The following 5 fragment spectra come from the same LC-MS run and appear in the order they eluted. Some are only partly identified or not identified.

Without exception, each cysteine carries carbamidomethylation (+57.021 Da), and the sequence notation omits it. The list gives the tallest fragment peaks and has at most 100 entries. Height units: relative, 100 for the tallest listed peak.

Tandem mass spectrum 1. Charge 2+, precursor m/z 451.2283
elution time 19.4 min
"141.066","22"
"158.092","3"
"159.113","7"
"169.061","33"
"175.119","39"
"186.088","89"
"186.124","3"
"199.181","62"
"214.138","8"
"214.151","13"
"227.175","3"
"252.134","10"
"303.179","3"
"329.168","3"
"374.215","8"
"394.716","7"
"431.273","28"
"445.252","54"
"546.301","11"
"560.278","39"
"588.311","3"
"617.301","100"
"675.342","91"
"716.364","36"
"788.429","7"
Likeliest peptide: ANVGDAAGAR
Confidence in the match: firm
Neutral mass: 900.442 Da; Specificity: one end was not made by the enzyme
What each peak is:
a2 158.092
b2-NH3 169.061
y1 175.119
b2 186.088
y3 303.179
y4 374.215
y5 445.252
y6 560.278
y7 617.301
y8 716.364

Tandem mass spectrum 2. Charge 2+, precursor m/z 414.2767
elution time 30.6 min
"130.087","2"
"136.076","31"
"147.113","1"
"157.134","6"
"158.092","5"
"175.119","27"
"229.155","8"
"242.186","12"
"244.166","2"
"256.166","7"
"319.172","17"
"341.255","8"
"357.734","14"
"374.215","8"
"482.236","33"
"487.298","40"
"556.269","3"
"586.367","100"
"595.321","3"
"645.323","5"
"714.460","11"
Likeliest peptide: IKVLAQR
Confidence in the match: firm
Neutral mass: 826.539 Da; Specificity: one end was not made by the enzyme
What each peak is:
y1-NH3 158.092
y1 175.119
b2 242.186
b3 341.255
y6++ 357.734
y3 374.215
y4 487.298
y5 586.367
y6 714.460

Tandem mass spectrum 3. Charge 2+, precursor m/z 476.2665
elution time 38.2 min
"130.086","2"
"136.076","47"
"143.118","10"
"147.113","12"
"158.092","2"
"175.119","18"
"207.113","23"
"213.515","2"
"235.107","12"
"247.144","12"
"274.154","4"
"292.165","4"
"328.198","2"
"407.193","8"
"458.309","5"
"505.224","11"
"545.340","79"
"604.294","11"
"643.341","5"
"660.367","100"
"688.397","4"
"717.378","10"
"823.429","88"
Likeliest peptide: KYDSILGR
Confidence in the match: firm
Neutral mass: 950.518 Da; Specificity: one end was not made by the enzyme
What each peak is:
Y immonium 136.076
y1-NH3 158.092
y1 175.119
b2-H2O 274.154
b2 292.165
y3-NH3 328.198
b3 407.193
y4 458.309
y5 545.340
y6-NH3 643.341
y6 660.367
y7 823.429

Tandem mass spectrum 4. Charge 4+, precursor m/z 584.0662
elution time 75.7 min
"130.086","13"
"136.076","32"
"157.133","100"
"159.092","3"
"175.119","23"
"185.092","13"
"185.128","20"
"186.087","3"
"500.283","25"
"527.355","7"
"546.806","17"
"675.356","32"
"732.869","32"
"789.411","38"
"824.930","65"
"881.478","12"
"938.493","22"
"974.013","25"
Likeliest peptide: AIVTANLALDAADRHWIPVER at M+2
Confidence in the match: fair
Competing matches: AIVTAN(+0.98)LALDAADRHWIPVER at M+1 (speculative)
Neutral mass: 2332.236 Da (M+2 peak)
What each peak is, assuming the first:
a2 157.133
W immonium 159.092
y1 175.119
b2 185.128
int. AN 186.087
y4 500.283
y8++ 546.806
y11++ 675.356
y12++ 732.869
y13++ 789.411
y14++ 824.930
y15++ 881.478
y16++ 938.493
y17++ 974.013

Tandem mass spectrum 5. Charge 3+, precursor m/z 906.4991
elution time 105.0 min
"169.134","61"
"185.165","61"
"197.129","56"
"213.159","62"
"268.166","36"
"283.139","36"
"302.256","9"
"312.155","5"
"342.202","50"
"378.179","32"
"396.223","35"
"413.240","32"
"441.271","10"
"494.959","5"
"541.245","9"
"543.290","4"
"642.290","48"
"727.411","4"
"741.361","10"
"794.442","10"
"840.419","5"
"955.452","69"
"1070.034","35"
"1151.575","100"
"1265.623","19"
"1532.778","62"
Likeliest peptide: LVEVAPNAIFLLVANPVDVVTYCAK at M+2
Confidence in the match: firm
Neutral mass: 2716.475 Da (M+2 peak)
What each peak is:
int. PV-CO 169.134
a2 185.165
int. PV 197.129
b2 213.159
int. VAP 268.166
int. APN 283.139
int. PVD 312.155
b3 342.202
y3 378.179
int. PNAI 396.223
int. VDVV 413.240
b4 441.271
y4 541.245
int. PNAIF 543.290
y5 642.290
y6 741.361
b8 794.442
y7 840.419
y8 955.452
y10 1151.575
y11 1265.623

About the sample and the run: Digestion protease: trypsin. Acquired on Q Exactive.